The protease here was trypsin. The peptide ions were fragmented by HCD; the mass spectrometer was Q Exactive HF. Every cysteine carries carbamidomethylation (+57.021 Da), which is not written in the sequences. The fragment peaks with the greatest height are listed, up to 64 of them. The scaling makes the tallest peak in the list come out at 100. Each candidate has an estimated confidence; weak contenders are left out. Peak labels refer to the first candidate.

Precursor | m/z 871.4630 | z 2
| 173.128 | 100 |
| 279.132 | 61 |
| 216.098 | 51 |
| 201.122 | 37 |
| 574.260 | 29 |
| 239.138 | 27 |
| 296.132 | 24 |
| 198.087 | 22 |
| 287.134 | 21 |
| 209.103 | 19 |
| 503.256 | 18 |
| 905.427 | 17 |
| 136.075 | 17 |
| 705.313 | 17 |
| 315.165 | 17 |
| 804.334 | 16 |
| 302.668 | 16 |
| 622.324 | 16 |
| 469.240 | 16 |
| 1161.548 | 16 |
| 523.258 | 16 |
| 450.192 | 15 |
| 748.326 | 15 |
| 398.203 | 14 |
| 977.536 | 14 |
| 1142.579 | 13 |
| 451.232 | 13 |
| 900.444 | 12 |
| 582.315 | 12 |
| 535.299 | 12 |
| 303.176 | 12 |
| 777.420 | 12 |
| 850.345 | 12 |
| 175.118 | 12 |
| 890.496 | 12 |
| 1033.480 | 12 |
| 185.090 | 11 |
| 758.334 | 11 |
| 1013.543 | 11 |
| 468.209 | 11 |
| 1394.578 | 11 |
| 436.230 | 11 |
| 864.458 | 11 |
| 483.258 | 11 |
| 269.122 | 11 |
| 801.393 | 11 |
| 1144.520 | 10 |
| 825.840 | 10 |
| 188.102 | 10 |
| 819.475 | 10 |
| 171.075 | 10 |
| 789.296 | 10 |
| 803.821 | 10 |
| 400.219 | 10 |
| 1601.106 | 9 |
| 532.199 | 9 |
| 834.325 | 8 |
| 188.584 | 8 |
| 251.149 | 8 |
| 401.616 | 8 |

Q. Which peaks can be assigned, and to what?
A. y2 (279.132); y5 (574.260); y7 (801.393); y8 (900.444); y9 (1013.543); y10 (1142.579); b2 (201.122); b3 (315.165); b4-18 (398.203); b5-18 (469.240); b6-18 (582.315); a2 (173.128); internal NTA-18 (269.122); internal NTA (287.134); internal HAS (296.132); internal NTAL (400.219); internal NLHA (436.230); immonium Y (136.075)

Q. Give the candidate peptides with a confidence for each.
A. {"TVNTALEIVNLHASPY": "almost certain, 99%"}

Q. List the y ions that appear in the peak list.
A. y2, y5, y7, y8, y9 and y10.

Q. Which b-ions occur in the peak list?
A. b2 and b3.

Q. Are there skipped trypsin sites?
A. None were missed.